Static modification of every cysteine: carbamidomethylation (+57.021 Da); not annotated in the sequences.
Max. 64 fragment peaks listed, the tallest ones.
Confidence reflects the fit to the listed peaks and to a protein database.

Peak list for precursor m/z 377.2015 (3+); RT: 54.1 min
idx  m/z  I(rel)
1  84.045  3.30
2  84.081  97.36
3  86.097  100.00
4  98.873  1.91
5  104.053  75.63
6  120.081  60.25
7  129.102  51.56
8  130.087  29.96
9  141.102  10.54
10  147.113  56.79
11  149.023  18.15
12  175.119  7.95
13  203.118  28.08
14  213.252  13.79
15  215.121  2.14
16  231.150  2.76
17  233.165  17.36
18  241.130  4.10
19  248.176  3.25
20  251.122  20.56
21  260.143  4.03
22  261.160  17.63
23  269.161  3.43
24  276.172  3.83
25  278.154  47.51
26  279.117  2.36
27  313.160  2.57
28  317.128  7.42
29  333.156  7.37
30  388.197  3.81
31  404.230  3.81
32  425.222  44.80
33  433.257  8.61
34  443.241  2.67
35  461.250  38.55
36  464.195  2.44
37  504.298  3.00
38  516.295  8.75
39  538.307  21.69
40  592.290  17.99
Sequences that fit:
1. KFAGGMLFMK [very high]
Calculated mass: 1128.5824 Da
Bond coverage: 7 of 9
Measured neutral mass: 1128.583 Da
Fragment ions: immonium L/I 86.097, immonium K-NH3 84.081, immonium M 104.053, immonium F 120.081, y1 147.113, y1-H2O 129.102, y2 278.154, y3 425.222, b5 461.250, y1-NH3 130.087, y4 538.307, FM-CO internal 251.122, b6 592.290, LF internal 261.160, LF-CO internal 233.165, a5 433.257, AGGM internal 317.128, FAGG internal 333.156, y2-H2O 260.143, b2 276.172, b4 404.230, a2 248.176, b5-H2O 443.241, FM internal 279.117

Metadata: Material from Dreissena polymorpha was analysed. Proteins were proteolysed with trypsin. Spectrometer: Q Exactive.